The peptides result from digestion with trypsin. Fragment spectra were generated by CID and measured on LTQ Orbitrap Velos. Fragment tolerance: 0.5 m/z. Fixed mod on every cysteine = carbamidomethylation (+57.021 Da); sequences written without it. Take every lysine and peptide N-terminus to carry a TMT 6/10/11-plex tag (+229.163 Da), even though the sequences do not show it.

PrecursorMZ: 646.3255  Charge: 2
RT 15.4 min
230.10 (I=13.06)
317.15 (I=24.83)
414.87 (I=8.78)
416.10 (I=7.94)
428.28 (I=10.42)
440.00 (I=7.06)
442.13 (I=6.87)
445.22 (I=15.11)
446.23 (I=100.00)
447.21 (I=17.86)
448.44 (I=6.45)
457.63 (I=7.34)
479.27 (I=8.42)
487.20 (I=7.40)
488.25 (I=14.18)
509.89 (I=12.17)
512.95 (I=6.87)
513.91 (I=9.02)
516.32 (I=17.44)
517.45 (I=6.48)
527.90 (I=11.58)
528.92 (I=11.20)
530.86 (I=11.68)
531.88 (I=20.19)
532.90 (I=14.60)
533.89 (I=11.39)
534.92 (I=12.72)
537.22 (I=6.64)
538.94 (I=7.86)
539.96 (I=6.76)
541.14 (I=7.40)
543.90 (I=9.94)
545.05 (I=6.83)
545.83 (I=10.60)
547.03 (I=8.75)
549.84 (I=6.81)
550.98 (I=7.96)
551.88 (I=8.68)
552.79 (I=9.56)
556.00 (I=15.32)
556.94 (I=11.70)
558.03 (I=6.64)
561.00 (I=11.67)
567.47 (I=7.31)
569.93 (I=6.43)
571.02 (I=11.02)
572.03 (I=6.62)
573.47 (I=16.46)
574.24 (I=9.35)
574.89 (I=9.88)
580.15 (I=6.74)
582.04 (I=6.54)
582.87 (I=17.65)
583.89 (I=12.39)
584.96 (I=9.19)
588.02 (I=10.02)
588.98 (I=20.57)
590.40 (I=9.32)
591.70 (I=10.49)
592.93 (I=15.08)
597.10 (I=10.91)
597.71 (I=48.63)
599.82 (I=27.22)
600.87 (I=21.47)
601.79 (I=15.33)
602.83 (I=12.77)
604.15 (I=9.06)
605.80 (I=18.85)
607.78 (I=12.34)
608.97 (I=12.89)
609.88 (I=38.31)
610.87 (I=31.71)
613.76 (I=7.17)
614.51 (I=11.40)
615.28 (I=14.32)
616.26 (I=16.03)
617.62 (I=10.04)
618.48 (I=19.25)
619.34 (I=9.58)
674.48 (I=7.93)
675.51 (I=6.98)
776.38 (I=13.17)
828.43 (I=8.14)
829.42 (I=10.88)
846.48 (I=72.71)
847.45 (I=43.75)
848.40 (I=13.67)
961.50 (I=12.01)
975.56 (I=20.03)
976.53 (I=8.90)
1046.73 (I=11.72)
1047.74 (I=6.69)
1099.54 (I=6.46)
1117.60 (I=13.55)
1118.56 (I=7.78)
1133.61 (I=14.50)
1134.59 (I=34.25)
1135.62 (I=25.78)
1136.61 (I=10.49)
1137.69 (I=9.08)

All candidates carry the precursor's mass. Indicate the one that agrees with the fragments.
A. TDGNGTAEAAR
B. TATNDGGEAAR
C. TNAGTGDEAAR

Answer: C, TNAGTGDEAAR.

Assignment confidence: 99%
Fragment matches:
m/z 446.23: y4+
m/z 846.48: b7+
m/z 847.45: y9+
m/z 317.15: y3+
m/z 975.56: b8+
m/z 618.48: y6+
m/z 447.21: y4+ isotope
m/z 516.32: b3+
m/z 573.47: b4+
m/z 445.22: b2+
m/z 488.25: a3+
m/z 848.40: y9+ isotope
m/z 1117.60: b10+
m/z 776.38: y8+
m/z 961.50: y10+
m/z 1046.73: b9+
m/z 829.42: b7-NH3+ or y9-H2O+
m/z 428.28: b2-NH3+ or y4-H2O+
m/z 619.34: y6+ isotope
m/z 976.53: b8+ isotope
m/z 828.43: b7-H2O+
m/z 674.48: b5+
m/z 1118.56: b10+ isotope
m/z 1047.74: b9+ isotope
m/z 517.45: b3+ isotope
m/z 1099.54: b10-H2O+